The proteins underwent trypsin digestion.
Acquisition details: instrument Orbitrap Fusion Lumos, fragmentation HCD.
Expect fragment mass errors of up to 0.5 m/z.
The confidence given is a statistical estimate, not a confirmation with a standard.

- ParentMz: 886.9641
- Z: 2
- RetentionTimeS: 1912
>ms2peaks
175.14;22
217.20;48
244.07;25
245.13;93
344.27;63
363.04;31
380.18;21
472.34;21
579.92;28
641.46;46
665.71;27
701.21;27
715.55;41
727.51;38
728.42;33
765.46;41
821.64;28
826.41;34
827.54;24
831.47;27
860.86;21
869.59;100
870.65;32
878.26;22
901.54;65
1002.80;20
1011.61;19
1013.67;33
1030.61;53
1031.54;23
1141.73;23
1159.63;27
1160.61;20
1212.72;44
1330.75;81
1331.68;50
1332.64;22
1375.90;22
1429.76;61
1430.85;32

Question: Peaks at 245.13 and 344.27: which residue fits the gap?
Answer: Here the gap is 99.14, a match for valine (V) with its residue mass of 99.07.

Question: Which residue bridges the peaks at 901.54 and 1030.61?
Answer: The spacing comes out at 129.07. That corresponds to glutamate (E), residue mass 129.04.

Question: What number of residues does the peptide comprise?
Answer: Number of residues: 17.

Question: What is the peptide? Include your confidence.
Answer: MLVVGDKEAEGGDLALR 99%

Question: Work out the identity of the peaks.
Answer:
m/z 175.14: y1
m/z 472.34: y4
m/z 901.54: y9
m/z 1030.61: y10
m/z 579.92: y11 2+
m/z 1330.75: y13
m/z 665.71: y13 2+
m/z 1429.76: y14
m/z 715.55: y14 2+
m/z 821.64: y16 2+
m/z 245.13: b2
m/z 344.27: b3
m/z 1141.73: y11-NH3
m/z 217.20: a2
m/z 878.26: parent-H2O 2+
m/z 1031.54: y10 iso1
m/z 1331.68: y13 iso1
m/z 1430.85: y14 iso1

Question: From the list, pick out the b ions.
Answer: b2 and b3.

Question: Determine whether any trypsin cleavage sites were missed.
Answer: 1, on the C-terminal side of K7.

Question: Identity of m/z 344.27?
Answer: m/z 344.27: b3, the first 3 residues (MLV), charge 1+.

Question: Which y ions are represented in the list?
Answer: y1, y4, y9, y10, y11, y13, y14 and y16.